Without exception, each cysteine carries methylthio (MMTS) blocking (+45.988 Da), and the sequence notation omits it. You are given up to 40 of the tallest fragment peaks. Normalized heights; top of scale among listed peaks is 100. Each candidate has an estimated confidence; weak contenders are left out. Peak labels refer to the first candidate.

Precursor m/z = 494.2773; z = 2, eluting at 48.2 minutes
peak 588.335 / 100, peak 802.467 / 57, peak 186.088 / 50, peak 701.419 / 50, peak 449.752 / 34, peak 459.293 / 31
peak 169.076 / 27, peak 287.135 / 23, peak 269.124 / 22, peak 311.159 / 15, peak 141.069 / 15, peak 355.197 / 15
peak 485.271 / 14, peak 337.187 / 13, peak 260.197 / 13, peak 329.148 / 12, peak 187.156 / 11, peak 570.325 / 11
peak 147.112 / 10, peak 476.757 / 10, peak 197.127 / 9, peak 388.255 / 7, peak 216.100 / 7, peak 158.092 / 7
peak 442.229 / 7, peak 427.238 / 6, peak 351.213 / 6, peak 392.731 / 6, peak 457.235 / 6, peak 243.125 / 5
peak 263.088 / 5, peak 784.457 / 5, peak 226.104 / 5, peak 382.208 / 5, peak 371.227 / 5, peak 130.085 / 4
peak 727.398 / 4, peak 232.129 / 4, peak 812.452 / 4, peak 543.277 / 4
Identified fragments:
147.112 → y1 +K
260.197 → y2 +L
388.255 → y3 +Q
459.293 → y4 +A
588.335 → y5 +E
701.419 → y6 +I
351.213 → y6^2
802.467 → y7 +T
186.088 → b2 +AN
287.135 → b3 +T
130.085 → y1-17
371.227 → y3-17
570.325 → y5-18
784.457 → y7-18
392.731 → y7-18^2
449.752 → y8-18^2
269.124 → b3-18
382.208 → b4-18
158.092 → a2
485.271 → prec-18^2
329.148 → int(EAQ)
442.229 → int(IEAQ)
Top candidate: ANTIEAQLK 0.99
Modifications: none; Calculated monoisotopic mass: 986.5397 Da; Share of listed intensity explained: 75%; Observed mass: 986.540 Da

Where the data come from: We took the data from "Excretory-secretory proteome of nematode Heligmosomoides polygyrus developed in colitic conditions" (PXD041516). organism=Heligmosomoides polygyrus bakeri. Sample details: material: excretory-secretory products; time: L4 stage (6 days post infection). Protein digestion was performed with trypsin. Acquisition was done on LTQ Orbitrap Elite.